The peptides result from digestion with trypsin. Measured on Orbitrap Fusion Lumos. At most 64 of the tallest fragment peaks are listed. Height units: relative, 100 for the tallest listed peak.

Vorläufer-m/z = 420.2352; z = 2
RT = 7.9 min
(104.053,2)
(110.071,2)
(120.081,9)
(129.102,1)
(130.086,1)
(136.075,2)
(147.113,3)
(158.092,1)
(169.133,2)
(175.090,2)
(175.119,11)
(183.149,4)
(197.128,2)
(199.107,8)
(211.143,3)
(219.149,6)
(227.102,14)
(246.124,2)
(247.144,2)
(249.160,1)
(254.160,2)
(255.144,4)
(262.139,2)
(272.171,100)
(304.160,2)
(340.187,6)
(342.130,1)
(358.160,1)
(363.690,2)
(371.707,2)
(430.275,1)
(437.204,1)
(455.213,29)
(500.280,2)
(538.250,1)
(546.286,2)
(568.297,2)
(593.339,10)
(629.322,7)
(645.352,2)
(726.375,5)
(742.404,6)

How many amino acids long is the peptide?
Its length is 7 residues.

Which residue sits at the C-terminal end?
Residue: arginine (R).

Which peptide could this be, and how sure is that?
LPELDPR
Reliability: 95%

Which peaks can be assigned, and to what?
y1-NH3 = 158.092; y1 = 175.119; a2 = 183.149; internal PE-CO = 199.107; b2 = 211.143; internal PE = 227.102; y2-H2O = 254.160; y2-NH3 = 255.144; y2 = 272.171; b3 = 340.187; internal ELD = 358.160; y6++ = 363.690; internal PELD = 455.213; y4 = 500.280; b5 = 568.297; y5 = 629.322; y6 = 726.375

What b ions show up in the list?
b2, b3 and b5.

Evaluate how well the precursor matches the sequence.
Calculated m/z: 420.2347; error: +1.2 ppm.